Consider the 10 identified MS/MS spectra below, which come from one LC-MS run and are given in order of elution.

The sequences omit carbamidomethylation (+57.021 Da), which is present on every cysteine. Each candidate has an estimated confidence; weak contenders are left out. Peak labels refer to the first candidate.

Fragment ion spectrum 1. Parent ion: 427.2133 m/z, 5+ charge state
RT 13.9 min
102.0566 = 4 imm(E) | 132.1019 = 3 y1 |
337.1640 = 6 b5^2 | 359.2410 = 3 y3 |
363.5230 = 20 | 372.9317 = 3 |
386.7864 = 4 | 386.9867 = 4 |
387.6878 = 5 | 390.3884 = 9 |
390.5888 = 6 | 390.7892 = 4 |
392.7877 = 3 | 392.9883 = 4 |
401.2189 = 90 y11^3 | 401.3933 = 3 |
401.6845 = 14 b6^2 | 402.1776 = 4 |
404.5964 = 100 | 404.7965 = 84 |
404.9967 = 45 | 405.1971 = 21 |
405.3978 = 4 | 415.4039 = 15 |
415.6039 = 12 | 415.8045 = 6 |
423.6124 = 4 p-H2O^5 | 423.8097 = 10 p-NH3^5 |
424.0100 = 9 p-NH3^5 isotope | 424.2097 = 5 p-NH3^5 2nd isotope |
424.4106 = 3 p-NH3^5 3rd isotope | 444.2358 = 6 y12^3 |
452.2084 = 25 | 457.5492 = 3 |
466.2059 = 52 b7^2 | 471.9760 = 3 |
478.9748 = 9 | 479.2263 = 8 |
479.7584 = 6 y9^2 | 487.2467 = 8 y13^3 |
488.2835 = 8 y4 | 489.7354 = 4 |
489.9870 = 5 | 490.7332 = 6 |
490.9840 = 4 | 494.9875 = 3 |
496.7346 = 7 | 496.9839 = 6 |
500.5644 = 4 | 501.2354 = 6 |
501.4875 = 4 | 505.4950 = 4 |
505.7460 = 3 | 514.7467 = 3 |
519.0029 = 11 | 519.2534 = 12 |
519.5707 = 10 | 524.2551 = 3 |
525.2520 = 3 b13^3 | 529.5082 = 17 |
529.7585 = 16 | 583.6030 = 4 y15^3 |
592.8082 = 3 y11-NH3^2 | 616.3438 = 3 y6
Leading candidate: RARCEEESRGREGAERAL (confident, 99%)
Backbone bonds with an ion: 10 of 17; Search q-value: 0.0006; Source protein: Alpha-internexin (INA, Q16352)

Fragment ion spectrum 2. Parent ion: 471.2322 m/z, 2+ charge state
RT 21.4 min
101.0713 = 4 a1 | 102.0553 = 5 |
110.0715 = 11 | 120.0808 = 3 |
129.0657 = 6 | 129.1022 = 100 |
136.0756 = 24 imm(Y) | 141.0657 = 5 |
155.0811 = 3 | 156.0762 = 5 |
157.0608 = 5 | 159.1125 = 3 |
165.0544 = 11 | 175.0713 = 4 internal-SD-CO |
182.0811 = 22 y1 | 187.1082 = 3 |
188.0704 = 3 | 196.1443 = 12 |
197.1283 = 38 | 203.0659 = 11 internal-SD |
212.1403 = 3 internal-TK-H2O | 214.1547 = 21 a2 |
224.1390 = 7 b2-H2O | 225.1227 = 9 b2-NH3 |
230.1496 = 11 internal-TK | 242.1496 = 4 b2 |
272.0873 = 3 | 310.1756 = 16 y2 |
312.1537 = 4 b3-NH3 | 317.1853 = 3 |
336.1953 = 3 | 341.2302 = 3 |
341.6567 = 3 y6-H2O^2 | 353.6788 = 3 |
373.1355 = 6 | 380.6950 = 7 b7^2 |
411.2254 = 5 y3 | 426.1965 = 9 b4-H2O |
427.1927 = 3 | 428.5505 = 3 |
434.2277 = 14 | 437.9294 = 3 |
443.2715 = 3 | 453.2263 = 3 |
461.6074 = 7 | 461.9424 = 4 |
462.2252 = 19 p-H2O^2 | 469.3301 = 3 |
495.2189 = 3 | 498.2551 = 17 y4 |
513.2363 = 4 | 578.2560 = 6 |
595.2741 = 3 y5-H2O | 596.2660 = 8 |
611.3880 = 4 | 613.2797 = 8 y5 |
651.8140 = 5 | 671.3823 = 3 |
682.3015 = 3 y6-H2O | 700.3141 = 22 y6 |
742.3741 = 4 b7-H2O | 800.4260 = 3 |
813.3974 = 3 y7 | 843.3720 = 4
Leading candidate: QLSDSTKY (confident, 99%)
Backbone bonds with an ion: 7 of 7; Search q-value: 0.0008; Source protein: Guanine nucleotide-binding protein G(q) subunit alpha (GNAQ, P50148)

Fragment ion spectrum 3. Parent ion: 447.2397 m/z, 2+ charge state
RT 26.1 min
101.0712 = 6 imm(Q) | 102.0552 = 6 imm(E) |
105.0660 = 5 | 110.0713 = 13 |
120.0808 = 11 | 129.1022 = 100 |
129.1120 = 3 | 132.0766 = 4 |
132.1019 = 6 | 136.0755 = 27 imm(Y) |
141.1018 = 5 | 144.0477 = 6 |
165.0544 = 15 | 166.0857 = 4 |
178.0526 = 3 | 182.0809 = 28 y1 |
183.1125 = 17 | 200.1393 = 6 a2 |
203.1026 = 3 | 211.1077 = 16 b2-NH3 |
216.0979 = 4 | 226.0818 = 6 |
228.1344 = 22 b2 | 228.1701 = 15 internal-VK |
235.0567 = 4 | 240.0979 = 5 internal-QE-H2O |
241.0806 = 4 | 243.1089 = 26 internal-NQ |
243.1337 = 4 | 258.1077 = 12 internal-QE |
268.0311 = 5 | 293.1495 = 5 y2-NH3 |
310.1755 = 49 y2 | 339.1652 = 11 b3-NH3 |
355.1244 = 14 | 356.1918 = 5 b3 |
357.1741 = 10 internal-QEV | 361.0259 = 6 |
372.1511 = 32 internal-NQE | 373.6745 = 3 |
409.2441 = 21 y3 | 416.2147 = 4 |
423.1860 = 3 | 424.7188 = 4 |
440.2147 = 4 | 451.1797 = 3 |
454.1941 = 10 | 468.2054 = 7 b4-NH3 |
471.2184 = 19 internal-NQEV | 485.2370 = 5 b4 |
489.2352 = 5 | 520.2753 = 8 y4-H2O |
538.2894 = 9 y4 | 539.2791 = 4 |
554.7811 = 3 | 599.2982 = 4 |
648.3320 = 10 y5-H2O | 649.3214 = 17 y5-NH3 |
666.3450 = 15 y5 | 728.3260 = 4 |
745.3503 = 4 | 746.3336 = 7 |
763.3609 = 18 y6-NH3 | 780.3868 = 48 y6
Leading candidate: INQEVKY (confident, 99%)
Backbone bonds with an ion: 6 of 6; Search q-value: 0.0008; Source protein: Ubiquitin carboxyl-terminal hydrolase 14 (USP14, P54578)

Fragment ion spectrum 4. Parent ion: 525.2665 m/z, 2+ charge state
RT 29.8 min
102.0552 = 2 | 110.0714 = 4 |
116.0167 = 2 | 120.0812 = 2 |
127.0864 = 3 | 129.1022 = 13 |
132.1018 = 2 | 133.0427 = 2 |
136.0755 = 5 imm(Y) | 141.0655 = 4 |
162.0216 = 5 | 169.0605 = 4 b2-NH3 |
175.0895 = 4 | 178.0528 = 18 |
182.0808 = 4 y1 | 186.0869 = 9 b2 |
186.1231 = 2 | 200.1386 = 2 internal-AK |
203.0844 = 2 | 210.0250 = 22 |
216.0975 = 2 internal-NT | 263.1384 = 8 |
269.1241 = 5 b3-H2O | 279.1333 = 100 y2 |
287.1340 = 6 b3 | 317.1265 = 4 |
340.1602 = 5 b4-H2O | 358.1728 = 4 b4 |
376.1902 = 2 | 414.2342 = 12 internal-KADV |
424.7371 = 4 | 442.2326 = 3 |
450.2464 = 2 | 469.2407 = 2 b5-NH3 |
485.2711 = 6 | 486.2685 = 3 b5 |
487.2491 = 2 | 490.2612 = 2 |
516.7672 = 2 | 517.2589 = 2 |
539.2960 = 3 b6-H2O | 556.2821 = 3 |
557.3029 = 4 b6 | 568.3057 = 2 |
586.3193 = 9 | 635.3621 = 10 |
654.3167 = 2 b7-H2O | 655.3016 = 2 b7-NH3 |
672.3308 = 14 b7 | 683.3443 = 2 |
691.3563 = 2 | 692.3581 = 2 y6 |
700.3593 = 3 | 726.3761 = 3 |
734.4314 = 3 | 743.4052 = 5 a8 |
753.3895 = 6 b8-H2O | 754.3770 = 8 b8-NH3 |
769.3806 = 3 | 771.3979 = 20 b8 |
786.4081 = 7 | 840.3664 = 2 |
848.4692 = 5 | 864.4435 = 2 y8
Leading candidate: ANTAKADVPY (confident, 99%)
Backbone bonds with an ion: 8 of 9; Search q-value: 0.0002; Source protein: Citron Rho-interacting kinase (CIT, O14578)

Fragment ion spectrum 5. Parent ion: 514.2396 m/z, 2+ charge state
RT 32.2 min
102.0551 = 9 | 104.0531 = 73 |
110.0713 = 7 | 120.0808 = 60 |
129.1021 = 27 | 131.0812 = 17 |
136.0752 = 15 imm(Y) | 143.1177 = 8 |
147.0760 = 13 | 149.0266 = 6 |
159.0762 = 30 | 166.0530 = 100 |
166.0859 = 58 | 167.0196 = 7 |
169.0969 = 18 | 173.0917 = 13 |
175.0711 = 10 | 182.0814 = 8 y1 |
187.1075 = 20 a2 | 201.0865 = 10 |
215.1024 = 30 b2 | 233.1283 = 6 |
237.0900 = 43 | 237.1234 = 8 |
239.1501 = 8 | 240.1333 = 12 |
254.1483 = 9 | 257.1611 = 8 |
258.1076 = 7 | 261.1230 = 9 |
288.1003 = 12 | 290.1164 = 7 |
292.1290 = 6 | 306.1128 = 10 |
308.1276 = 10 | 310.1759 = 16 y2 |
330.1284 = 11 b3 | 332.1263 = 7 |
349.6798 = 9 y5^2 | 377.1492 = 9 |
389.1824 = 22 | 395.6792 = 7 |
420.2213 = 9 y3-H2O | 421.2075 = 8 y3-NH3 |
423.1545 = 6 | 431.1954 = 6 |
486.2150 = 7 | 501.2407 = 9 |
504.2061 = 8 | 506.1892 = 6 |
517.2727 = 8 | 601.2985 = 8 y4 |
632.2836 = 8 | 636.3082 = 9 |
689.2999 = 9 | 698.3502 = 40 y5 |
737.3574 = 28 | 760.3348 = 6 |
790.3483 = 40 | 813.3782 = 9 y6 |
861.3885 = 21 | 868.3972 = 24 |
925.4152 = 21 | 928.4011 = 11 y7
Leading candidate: VDDPYQKY (confident, 99%)
Backbone bonds with an ion: 6 of 7; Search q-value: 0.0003; Source protein: Large ribosomal subunit protein bL35m (MRPL35, Q9NZE8)

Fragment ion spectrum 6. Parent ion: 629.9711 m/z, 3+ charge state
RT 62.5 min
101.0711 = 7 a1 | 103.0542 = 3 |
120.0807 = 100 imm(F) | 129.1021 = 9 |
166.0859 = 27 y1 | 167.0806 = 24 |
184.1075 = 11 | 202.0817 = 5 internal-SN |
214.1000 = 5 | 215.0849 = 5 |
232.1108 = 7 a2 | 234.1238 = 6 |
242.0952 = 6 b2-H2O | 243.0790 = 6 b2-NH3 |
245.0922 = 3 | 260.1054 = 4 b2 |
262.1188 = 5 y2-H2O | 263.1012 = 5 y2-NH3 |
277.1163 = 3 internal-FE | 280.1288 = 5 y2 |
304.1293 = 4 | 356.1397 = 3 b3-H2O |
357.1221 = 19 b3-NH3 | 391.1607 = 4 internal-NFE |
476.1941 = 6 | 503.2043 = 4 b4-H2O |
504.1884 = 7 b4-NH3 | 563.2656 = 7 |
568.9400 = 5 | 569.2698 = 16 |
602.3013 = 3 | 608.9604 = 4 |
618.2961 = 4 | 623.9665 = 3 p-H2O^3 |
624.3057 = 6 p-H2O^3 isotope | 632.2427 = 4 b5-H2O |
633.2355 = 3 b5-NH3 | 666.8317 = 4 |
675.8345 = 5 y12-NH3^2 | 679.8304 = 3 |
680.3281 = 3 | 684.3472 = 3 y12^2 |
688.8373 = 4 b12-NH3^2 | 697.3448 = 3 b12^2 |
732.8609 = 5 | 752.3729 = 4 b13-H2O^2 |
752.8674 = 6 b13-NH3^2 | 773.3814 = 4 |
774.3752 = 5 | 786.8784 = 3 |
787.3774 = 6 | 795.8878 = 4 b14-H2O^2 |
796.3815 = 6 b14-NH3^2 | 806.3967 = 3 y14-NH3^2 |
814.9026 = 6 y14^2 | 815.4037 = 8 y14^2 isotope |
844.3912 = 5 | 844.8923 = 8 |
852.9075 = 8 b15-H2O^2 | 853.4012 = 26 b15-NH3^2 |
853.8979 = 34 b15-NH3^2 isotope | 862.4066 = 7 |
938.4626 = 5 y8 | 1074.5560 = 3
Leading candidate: QMNFETAKSRVTQSNF (fairly confident, 90%)
Backbone bonds with an ion: 6 of 15; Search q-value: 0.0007; Source protein: Non-selective voltage-gated ion channel VDAC1 (VDAC1, P21796)

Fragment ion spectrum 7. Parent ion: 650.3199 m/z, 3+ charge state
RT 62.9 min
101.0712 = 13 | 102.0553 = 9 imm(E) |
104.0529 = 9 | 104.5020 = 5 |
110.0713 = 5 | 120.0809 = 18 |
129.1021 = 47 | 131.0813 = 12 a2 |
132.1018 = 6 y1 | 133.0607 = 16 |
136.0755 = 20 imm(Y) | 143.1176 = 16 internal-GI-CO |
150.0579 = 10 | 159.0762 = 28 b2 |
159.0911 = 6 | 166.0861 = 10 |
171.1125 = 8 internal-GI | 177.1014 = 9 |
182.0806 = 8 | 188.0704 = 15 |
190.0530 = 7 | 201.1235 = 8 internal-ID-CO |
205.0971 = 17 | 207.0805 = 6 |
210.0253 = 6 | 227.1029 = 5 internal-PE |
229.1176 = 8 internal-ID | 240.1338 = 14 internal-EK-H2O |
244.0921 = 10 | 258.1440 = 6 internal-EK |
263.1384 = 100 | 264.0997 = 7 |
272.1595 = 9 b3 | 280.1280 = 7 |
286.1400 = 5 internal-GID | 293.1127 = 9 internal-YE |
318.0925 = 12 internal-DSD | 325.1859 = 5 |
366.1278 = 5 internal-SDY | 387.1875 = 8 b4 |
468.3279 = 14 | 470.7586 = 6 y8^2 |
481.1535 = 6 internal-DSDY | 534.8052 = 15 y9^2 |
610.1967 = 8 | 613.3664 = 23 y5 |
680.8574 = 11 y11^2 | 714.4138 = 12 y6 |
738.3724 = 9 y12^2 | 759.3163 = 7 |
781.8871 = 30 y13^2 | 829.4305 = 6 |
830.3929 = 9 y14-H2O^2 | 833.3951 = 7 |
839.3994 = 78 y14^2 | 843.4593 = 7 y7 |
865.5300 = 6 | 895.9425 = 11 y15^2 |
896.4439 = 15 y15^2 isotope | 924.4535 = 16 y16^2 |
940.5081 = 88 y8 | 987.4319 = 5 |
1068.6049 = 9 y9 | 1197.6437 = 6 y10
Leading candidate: TGIDSDYEKPETPERVL (confident, 99%)
Backbone bonds with an ion: 13 of 16; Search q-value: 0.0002; Source protein: Bifunctional 3'-phosphoadenosine 5'-phosphosulfate synthase 2 (PAPSS2, O95340)

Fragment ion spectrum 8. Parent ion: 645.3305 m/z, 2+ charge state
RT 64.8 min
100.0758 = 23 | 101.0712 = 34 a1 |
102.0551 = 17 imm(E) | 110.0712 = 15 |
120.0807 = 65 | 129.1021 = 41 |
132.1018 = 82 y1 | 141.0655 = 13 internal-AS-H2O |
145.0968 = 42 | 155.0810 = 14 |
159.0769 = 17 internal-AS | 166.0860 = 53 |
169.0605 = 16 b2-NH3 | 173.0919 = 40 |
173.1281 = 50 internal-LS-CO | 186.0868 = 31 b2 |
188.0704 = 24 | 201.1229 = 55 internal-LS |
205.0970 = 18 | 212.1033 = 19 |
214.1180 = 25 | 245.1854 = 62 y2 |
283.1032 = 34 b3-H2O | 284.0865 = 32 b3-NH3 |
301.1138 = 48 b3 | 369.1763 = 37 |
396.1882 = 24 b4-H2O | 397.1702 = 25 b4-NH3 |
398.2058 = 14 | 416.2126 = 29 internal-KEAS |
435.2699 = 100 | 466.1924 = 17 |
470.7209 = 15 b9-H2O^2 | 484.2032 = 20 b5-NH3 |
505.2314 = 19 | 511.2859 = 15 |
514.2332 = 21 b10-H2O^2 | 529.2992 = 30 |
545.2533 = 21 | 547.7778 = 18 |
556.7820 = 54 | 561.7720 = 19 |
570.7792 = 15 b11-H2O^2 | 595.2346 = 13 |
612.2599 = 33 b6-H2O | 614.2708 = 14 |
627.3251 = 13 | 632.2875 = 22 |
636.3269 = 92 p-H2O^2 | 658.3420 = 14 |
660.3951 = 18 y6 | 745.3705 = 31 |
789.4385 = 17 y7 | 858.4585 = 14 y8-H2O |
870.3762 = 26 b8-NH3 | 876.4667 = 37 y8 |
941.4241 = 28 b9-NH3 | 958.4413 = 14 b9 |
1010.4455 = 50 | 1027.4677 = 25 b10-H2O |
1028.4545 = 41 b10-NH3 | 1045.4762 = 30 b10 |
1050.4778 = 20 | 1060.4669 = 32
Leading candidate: QGDLSEKEASLL (confident, 99%)
Backbone bonds with an ion: 8 of 11; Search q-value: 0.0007; Source protein: ELKS/Rab6-interacting/CAST family member 1 (ERC1, Q8IUD2)

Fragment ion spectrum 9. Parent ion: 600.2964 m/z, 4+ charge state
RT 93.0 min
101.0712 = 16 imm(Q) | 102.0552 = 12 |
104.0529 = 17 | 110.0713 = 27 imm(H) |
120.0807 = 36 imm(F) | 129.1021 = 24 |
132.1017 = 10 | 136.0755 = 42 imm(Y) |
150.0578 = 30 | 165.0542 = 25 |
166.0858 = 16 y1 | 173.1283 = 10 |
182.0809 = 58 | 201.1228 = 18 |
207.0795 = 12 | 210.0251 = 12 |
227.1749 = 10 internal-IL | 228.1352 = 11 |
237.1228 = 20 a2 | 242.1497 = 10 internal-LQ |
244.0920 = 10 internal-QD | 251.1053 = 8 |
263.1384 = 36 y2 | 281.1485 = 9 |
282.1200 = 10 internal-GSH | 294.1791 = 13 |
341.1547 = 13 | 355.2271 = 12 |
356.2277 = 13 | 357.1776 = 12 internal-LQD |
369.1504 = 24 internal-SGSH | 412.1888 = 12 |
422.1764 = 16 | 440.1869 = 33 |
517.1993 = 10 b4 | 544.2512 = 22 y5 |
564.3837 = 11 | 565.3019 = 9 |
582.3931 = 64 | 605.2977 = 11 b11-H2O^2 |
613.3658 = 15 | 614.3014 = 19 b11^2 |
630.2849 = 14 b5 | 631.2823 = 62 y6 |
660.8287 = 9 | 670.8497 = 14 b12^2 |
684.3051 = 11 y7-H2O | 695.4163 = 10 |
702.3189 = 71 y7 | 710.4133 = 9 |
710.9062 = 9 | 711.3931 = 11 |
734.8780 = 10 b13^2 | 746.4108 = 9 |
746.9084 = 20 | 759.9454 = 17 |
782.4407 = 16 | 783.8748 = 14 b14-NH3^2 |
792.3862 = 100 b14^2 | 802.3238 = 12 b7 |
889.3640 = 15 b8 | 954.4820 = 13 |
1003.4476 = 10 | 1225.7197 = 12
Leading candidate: TYDHLGDSPKILQDIASGSHPF (confident, 99%)
Backbone bonds with an ion: 13 of 21; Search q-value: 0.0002; Source protein: NADH-ubiquinone oxidoreductase 75 kDa subunit, mitochondrial (NDUFS1, P28331)

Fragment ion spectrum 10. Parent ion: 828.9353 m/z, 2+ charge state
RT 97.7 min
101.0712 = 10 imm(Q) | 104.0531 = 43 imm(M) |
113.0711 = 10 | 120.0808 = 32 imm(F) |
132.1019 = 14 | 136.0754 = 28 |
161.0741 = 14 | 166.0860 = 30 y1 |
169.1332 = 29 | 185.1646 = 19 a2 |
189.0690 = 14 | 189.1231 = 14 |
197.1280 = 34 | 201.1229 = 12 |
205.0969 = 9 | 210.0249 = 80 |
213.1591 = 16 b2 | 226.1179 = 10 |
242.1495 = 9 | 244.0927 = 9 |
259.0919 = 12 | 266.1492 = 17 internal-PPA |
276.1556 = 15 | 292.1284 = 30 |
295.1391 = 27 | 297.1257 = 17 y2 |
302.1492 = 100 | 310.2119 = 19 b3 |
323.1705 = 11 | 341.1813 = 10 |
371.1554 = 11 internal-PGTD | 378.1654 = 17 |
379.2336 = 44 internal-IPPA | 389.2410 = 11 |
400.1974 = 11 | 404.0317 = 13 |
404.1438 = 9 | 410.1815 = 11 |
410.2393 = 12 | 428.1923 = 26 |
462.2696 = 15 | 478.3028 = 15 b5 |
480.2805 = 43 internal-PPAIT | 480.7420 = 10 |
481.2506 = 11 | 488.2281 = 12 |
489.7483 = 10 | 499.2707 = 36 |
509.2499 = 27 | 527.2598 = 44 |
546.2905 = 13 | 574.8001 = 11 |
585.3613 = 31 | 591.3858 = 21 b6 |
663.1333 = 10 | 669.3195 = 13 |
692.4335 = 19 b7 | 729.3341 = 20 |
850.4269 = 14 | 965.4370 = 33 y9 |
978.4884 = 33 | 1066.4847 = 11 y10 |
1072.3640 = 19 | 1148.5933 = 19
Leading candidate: VIPPAITPGTDQLGMF (fairly confident, 90%)
Backbone bonds with an ion: 7 of 15; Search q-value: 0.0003; Source protein: Chitinase domain-containing protein 1 (CHID1, Q9BWS9)

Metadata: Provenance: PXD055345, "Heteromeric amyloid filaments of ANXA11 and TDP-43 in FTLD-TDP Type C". Species of origin: Homo sapiens. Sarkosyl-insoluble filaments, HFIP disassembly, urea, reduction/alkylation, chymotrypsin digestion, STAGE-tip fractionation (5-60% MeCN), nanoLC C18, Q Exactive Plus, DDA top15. Experimental condition: material: prefrontal cortex, sarkosyl-insoluble filament extract; clinical group: FTLD-TDP type C; extract: sarkosyl-insoluble, chymotrypsin digest; fraction: 1. Protein cleavage by chymotrypsin. The fragmentation method was HCD, and the measurements were made on Q Exactive Plus.